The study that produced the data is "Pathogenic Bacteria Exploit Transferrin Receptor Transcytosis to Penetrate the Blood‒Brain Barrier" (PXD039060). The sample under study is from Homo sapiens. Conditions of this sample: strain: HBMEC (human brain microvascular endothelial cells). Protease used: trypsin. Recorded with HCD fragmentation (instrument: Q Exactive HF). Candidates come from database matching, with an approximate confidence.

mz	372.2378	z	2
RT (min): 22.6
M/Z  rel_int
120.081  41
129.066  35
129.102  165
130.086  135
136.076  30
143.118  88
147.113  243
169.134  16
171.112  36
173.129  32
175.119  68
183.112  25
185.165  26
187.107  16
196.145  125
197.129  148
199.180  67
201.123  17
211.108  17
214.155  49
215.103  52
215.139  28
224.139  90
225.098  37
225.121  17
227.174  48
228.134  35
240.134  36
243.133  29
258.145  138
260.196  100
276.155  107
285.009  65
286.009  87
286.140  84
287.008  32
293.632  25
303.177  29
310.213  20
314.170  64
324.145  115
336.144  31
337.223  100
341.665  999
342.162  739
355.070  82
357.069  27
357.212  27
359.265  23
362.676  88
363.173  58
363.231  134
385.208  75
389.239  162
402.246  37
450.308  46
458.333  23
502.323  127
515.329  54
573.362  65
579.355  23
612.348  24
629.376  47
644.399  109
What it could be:
- VADVVIK (0.90)
- VDVAVLK (0.10)
The fragments do not clearly separate these candidates.
Calculated monoisotopic mass: 742.4589 Da
Intensity explained: 27%
Cleavages seen: 6 of 6
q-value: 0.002
From protein: Dolichyl-diphosphooligosaccharide--protein glycosyltransferase subunit 2 (RPN2, P04844)
Protein positions: 498-504
Organism: Homo sapiens
Specificity: one end was not made by the enzyme
Stretches of unproven order: none
Fragment annotation (top candidate): 147.113 is y1, 260.196 is y2, 359.265 is y3, 458.333 is y4, 573.362 is y5, 644.399 is y6, 171.112 is b2, 286.140 is b3, 385.208 is b4, 129.102 is y1-H2O, 130.086 is y1-NH3, 579.355 is b6-H2O, 143.118 is a2, 258.145 is a3, 357.212 is a4, 363.231 is precursor-H2O 2+, 314.170 is int. DVV